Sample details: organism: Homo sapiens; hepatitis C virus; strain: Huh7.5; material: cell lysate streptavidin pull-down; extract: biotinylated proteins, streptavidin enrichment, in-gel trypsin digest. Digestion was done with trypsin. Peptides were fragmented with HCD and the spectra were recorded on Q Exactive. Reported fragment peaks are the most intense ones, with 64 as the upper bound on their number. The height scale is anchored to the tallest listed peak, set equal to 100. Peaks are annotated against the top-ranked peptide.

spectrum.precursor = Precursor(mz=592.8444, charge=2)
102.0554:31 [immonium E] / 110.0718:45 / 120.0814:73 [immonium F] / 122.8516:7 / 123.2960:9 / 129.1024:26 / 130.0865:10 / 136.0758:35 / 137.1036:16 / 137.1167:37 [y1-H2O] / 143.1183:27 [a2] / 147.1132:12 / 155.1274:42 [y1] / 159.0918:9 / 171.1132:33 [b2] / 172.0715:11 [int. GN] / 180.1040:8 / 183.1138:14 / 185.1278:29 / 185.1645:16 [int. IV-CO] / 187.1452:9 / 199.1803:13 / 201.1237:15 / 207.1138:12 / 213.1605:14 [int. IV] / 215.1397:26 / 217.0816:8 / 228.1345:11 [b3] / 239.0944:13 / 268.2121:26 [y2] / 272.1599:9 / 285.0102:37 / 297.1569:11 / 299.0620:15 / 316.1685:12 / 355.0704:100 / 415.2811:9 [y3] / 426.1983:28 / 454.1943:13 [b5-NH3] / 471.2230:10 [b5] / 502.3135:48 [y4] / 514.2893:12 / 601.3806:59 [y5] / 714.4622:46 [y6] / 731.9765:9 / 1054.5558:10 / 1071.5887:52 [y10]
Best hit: LGGNEIVSFLK(+8.01) [99%]
PTMs: a heavy SILAC label on K11
Chemical formula: C48[13C]6H89N11[15N]2O16
Theoretical neutral mass: 1183.6692 Da
Bond coverage: 9 of 10
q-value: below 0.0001
Protein: Dolichol-phosphate mannosyltransferase subunit 1 (DPM1, O60762)